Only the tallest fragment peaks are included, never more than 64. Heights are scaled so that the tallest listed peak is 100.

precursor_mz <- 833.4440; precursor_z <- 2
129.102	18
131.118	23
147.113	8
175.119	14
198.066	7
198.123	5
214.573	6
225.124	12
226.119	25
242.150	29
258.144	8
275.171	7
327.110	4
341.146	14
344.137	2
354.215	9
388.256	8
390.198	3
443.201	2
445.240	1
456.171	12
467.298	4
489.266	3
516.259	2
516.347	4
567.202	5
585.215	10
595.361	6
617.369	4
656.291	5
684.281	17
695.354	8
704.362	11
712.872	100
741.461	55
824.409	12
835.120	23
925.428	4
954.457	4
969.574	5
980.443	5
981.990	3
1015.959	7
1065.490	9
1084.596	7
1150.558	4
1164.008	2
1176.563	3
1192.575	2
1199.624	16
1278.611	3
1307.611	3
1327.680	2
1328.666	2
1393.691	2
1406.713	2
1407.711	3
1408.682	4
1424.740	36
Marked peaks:
mz,ion
147.11,y1
275.17,y2
388.26,y3
516.35,y4
741.46,y6
969.57,y8
1084.60,y9
1199.62,y10
1327.68,y11
1424.74,y12
712.87,y12^2
242.15,b2
925.43,b8
129.10,y1-H2O
258.14,y2-NH3
1406.71,y12-H2O
1407.71,y12-NH3
704.36,y12-NH3^2
225.12,b2-NH3
198.12,int. QP-CO
226.12,int. QP
341.15,int. PQD
354.22,int. PQK
456.17,int. PQDD
467.30,int. PQKL
585.22,int. PQDDE
684.28,int. PQDDEV
Hits:
1. LQPQDDEVPQKLQK, probability 99%
Chemical formula: C72H120N20O25
Intensity explained: 70%
Backbone bonds with an ion: 10 of 13
Taxon: Mus musculus
Measured neutral mass: 1664.873 Da
Order not shown by the fragments: L1-Q2, E7-V8, P9-Q10

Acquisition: The sample is from Mus musculus. Experimental condition: material: nuclear extract; extract: GFP-trap immunoprecipitate. Digestion enzyme: trypsin. Which instrument and fragmentation? Q Exactive HF-X and HCD.